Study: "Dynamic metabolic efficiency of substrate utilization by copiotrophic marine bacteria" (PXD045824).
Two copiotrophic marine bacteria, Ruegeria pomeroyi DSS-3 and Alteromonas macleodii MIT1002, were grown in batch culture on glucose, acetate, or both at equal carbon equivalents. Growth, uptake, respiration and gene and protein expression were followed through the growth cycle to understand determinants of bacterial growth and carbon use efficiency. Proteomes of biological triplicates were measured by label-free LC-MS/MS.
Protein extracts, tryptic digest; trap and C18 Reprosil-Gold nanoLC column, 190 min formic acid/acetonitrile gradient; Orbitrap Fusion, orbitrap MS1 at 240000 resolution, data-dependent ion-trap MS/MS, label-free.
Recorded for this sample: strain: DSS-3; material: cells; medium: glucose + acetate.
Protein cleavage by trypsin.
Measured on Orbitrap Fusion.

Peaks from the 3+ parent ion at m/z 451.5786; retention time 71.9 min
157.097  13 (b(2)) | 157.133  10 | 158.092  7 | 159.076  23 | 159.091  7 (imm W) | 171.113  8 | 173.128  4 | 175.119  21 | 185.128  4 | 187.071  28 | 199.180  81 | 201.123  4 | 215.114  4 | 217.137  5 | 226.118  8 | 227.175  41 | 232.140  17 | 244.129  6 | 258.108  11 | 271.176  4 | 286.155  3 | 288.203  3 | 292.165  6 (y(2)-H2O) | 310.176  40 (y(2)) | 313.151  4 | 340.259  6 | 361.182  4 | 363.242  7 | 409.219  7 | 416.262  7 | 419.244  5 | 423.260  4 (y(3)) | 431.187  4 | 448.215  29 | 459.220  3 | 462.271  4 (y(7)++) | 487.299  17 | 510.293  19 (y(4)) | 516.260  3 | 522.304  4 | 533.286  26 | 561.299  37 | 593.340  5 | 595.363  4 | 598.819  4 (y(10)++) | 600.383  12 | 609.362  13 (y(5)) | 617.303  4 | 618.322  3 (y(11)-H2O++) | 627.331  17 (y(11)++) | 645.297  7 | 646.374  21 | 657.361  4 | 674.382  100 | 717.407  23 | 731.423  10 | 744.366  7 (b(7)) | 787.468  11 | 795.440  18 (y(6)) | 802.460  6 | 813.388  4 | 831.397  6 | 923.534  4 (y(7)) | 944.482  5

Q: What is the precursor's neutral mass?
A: 1351.714 Da, found by subtracting 1.00728 from the m/z and multiplying the difference by 3.

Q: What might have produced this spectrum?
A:
1. VGASDKWVSIYK (very high)
Likely co-fragmented peptide: IILLSEGR [z=2] - 175.119 (y(1)), 227.175 (b(2)), 232.140 (y(2)), 340.259 (b(3)), 361.182 (y(3)), 448.215 (y(4)), 561.299 (y(5)), 674.382 (y(6)), 787.468 (y(7))